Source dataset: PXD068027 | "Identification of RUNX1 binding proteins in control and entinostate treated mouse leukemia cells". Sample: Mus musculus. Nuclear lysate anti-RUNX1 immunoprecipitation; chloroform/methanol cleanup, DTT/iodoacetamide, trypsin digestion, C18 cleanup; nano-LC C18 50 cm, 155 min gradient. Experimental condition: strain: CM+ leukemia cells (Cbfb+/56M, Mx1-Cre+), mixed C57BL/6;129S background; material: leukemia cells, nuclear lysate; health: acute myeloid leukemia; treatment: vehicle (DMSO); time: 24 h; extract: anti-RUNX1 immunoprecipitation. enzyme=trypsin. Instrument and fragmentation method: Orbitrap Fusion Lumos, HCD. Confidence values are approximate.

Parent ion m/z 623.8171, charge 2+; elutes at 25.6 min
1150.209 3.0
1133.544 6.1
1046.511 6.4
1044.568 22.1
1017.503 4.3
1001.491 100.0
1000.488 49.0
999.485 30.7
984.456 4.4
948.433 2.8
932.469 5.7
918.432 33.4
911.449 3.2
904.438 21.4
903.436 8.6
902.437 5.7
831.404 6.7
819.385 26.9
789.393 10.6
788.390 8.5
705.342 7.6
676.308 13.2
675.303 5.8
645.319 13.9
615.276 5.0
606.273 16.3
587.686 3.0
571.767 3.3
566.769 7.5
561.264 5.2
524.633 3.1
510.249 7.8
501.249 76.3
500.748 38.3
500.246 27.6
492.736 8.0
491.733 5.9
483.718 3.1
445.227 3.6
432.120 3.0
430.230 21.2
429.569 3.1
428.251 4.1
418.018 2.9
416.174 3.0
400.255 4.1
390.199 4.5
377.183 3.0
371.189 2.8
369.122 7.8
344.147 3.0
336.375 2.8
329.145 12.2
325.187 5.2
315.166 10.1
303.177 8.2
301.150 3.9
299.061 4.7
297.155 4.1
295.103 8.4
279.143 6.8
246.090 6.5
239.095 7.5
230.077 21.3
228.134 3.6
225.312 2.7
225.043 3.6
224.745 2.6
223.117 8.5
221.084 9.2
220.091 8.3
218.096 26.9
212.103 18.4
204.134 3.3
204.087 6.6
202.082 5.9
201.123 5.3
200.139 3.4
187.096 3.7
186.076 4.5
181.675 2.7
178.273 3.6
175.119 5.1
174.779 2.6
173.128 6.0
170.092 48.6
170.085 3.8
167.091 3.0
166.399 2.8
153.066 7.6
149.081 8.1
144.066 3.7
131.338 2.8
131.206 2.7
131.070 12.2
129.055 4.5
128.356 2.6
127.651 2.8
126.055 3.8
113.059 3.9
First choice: LSNINVSEADGK
How sure: 0.90
PTMs: none; Elemental formula: C51H87N15O21; Calculated mass: 1245.6201 Da; Bond coverage: 8 of 11; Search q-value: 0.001; From protein: Condensin complex subunit 2 (Ncaph, Q8C156); Species: Mus musculus
Fragment ions: a2 = 173.128 | b2 = 201.123 | y2 = 204.134 | b3-H2O = 297.155 | y3-H2O = 301.150 | b3 = 315.166 | y4 = 390.199 | a4 = 400.255 | b4 = 428.251 | y6 = 606.273 | y7 = 705.342 | y8 = 819.385 | b9-NH3 = 911.449 | y9 = 932.469 | y10 = 1046.511 | y11 = 1133.544